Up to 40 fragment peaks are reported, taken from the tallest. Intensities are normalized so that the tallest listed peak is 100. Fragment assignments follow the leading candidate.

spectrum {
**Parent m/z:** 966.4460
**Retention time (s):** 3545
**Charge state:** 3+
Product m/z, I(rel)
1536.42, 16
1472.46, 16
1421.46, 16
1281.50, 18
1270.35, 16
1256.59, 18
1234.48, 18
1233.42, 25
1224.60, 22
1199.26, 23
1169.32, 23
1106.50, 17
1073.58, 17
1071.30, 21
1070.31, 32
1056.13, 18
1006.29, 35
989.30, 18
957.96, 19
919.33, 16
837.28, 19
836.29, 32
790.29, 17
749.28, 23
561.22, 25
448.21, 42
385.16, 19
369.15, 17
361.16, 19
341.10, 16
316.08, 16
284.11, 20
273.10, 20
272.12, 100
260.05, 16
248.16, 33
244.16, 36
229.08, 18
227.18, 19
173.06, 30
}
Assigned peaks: 248.16 y2+ | 361.16 y3+ | 448.21 y4+ | 561.22 y5+ | 749.28 y7+ | 836.29 y8+ | 1070.31 y10+ | 1233.42 y11+ | 1421.46 y13+ | 1536.42 y14+ | 1106.50 y20++ | 1199.26 y22++ | 1256.59 y23++ | 173.06 b2+ | 272.12 b3+ | 385.16 b4+ | 244.16 a3+ | 837.28 y8+ iso1 | 1071.30 y10+ iso1 | 1234.48 y11+ iso1
Likeliest peptide: DGVLDSVTDQDSKDSTYSM[Oxidation]SSTLSLTK picked at isotope +1
Confidence in the match: 0.85
Other candidates: none of these - 0.15
PTMs: oxidation on M19 | Chemical formula: C118H194N30O52S | Monoisotopic mass: 2895.3179 Da | Explained intensity: 60% | Residues whose order the peaks leave open: D1-G2, S6-V7, T8-K13, S15-T16, S18-M19, S21-T22, T26-K27

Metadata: Sample source (organism): Plasmodium berghei ANKA. Sample conditions: strain: ANKA; material: purified gametocytes; extract: co-immunoprecipitation, on-bead trypsin digest. Protein digestion was performed with trypsin. For these measurements the instrument was Orbitrap Fusion Lumos. Fragment m/z values are accurate only to about 0.5.